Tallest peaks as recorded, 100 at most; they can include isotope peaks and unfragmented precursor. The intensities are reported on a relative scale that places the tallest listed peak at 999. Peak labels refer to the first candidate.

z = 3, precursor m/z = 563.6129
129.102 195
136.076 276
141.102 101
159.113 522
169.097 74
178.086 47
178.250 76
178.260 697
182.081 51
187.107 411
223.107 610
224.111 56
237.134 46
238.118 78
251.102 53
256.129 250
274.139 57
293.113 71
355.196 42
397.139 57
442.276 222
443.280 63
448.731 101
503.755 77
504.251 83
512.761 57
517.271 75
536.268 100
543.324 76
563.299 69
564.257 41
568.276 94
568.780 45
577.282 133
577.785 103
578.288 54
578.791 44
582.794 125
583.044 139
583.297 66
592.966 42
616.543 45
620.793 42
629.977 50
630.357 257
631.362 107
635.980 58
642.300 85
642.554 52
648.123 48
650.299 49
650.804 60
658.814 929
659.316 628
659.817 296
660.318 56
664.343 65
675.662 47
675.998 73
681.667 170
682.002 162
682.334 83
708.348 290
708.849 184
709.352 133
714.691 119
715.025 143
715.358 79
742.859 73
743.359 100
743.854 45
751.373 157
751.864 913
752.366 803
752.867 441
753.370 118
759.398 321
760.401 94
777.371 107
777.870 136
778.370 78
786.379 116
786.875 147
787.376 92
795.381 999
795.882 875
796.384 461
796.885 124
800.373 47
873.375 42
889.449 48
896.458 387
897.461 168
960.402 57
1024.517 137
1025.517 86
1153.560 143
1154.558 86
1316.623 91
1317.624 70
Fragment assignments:
mz,ion
442.276,y4
543.324,y5
630.357,y6
759.398,y7
896.458,y8
448.731,y8²⁺
1024.517,y9
512.761,y9²⁺
1153.560,y10
577.282,y10²⁺
1316.623,y11
658.814,y11²⁺
708.348,y12²⁺
751.864,y13²⁺
795.381,y14²⁺
187.107,b2
274.139,b3
536.268,b5
503.755,y9-H2O²⁺
504.251,y9-NH3²⁺
568.276,y10-H2O²⁺
650.299,y11-NH3²⁺
742.859,y13-H2O²⁺
786.379,y14-H2O²⁺
786.875,y14-NH3²⁺
169.097,b2-H2O
256.129,b3-H2O
355.196,b4-H2O
159.113,a2
293.113,internal-YE
136.076,imm Y
443.280,y4 iso1
568.780,y10-H2O²⁺ iso1
577.785,y10²⁺ iso1
578.288,y10²⁺ iso2
578.791,y10²⁺ iso3
631.362,y6 iso1
650.804,y11-NH3²⁺ iso1
659.316,y11²⁺ iso1
659.817,y11²⁺ iso2
660.318,y11²⁺ iso3
708.849,y12²⁺ iso1
709.352,y12²⁺ iso2
743.359,y13-H2O²⁺ iso1
743.854,y13-H2O²⁺ iso2
752.366,y13²⁺ iso1
752.867,y13²⁺ iso2
753.370,y13²⁺ iso3
760.401,y7 iso1
787.376,y14-NH3²⁺ iso1
795.882,y14²⁺ iso1
796.384,y14²⁺ iso2
796.885,y14²⁺ iso3
897.461,y8 iso1
1025.517,y9 iso1
1154.558,y10 iso1
1317.624,y11 iso1
Ranking:
#1 VSSVYEQHESTPLRG, probability 99%
Elemental formula: C72H113N21O26
Precursor mass error: +0.2 ppm
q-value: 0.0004
Protein: Fibronectin (FN1, P02751)
Location: 1429-1443
Stretches of unproven order: P12-G15

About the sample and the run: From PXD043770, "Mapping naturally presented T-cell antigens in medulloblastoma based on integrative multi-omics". Material from Homo sapiens was analysed. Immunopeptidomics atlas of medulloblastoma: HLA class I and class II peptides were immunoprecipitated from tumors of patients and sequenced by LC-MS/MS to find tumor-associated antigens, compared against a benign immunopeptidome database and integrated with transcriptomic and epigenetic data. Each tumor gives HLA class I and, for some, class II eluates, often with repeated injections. Recorded for this sample: material: brain tumor tissue; clinical group: medulloblastoma; extract: HLA class II immunoprecipitation (Tü39 and L243). No protease digestion was performed before the peptides were measured. Recorded with HCD fragmentation (instrument: Orbitrap Fusion Lumos).